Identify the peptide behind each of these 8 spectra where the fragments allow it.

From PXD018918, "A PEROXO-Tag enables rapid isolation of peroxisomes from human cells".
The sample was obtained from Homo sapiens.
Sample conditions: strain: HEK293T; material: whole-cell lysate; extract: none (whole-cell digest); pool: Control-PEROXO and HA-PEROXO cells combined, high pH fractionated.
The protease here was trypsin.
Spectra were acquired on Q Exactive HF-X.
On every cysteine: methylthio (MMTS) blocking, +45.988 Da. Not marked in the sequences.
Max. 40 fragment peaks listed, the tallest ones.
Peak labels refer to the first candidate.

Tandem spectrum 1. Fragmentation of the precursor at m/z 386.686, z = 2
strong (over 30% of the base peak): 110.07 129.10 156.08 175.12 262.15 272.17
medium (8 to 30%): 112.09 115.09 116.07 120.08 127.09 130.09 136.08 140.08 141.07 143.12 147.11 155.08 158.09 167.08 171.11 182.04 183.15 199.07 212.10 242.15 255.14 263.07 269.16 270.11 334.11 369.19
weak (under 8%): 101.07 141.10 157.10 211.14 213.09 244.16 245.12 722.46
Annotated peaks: no ion series assigned
Proposed peptides: none found
Observed mass: 771.357 Da

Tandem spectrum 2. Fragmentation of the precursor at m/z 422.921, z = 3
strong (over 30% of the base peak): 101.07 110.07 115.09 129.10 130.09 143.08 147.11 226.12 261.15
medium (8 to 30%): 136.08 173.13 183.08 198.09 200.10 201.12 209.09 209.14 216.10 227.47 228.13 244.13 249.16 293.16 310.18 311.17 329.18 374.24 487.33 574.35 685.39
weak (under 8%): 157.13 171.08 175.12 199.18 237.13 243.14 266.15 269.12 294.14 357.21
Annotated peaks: no ion series assigned
Proposed peptides: no reliable match
Observed mass: 1265.741 Da

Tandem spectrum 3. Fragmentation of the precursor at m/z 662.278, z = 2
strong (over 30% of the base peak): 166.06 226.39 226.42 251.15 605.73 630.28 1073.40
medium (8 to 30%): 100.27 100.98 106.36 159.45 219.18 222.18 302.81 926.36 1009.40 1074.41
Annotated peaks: 926.36 = y9 | 1073.40 = y10 +M[Oxidation] | 605.73 = y11++ +H | 251.15 = b2 +IH | 630.28 = p-CH4SO++
Proposed peptides: {"IHM[Oxidation]GSCAENTAK": "90%"}
PTMs: oxidation on M3; Formula: C51H86N16O19S3; Matched intensity: 36%; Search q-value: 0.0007; Taxon: Homo sapiens; Observed mass: 1322.541 Da

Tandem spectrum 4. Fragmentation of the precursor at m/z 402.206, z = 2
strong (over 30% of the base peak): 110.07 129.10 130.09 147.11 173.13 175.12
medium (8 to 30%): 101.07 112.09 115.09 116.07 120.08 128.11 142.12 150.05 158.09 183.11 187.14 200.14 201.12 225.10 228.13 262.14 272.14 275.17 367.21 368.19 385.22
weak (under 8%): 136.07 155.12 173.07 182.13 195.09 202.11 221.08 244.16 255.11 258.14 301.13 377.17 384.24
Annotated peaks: no ion series assigned
Proposed peptides: none found
Observed mass: 802.397 Da

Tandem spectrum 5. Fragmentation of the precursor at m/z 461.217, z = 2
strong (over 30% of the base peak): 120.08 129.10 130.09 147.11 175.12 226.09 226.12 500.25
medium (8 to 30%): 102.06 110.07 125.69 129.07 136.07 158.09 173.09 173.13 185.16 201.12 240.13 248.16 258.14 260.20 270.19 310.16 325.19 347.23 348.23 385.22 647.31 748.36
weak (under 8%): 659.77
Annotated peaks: no ion series assigned
Proposed peptides: not identified
Observed mass: 920.419 Da

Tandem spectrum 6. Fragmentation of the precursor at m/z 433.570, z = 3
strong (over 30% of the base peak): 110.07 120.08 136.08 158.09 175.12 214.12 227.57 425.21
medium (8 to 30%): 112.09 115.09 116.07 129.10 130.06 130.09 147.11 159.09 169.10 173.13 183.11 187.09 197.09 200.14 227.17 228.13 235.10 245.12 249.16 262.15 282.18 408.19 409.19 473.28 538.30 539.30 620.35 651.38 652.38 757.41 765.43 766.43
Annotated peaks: no ion series assigned
Proposed peptides: unidentified
Observed mass: 1297.688 Da

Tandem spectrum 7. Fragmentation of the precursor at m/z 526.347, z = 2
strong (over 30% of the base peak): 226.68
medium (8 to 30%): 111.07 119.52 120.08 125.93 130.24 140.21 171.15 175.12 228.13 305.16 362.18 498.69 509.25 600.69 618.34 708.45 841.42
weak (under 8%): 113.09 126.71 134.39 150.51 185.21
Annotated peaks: no ion series assigned
Proposed peptides: none found
Observed mass: 1050.679 Da

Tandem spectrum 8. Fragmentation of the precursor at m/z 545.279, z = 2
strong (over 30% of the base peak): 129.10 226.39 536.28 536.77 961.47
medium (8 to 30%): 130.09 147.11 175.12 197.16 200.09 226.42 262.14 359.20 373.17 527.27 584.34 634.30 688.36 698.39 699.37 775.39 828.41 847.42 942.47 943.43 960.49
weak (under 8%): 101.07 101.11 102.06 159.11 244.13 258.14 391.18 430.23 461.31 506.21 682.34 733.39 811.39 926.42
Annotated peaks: 147.11 = y1 +K | 262.14 = y2 +D | 391.18 = y3 +E | 961.47 = y8 | 244.13 = b2 +KD | 699.37 = b6 | 828.41 = b7 +E | 943.43 = b8 +D | 129.10 = y1-H2O | 130.09 = y1-NH3 | 373.17 = y3-H2O | 811.39 = b7-NH3 | 926.42 = b8-NH3 | 101.11 = a1 | 536.28 = p-H2O++ | 536.77 = p-NH3++ | 102.06 = imm. E
Proposed peptides: {"KDNVKNEDK": "70%"}
Observed mass: 1088.543 Da